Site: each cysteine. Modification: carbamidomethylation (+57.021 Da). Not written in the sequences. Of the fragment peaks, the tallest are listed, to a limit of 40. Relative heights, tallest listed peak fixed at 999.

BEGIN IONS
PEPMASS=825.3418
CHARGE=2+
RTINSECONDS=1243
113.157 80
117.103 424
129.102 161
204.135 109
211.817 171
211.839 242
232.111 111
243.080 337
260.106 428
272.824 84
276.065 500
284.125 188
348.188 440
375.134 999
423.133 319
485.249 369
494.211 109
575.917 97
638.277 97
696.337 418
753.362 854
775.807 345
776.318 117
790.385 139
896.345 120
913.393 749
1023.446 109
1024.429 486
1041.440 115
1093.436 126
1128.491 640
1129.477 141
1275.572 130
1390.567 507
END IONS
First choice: VCDFSQCGPNHGSGK
Probability correct: 0.99
PTMs: only the fixed ones
Chemical formula: C66H100N22O24S2
Calculated monoisotopic mass: 1648.6722 Da
Precursor error: -1.9 ppm
Matched intensity: 77%
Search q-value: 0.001
Species: Clostridioides difficile
Observed mass: 1648.669 Da
Order not shown by the fragments: P9-N10, G12-S13, G14-K15
Identified fragments:
204.135  y2 +GK
348.188  y4 +GS
485.249  y5 +H
696.337  y7 +PN
753.362  y8 +G
913.393  y9 +C
1041.440  y10 +Q
1128.491  y11 +S
1275.572  y12 +F
638.277  y12++
1390.567  y13 +D
775.807  y14++ +C
260.106  b2 +VC
375.134  b3 +D
129.102  y1-H2O
1023.446  y10-H2O
1024.429  y10-NH3
232.111  a2
276.065  CD internal
423.133  CDF internal

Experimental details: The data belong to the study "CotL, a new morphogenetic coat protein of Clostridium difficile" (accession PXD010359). Sample from Clostridioides difficile 630. Conditions of this sample: strain: 630; material: spores; extract: total spore proteins, urea 8 M. Proteolysis: trypsin. Spectra were recorded on Q Exactive HF using HCD fragmentation.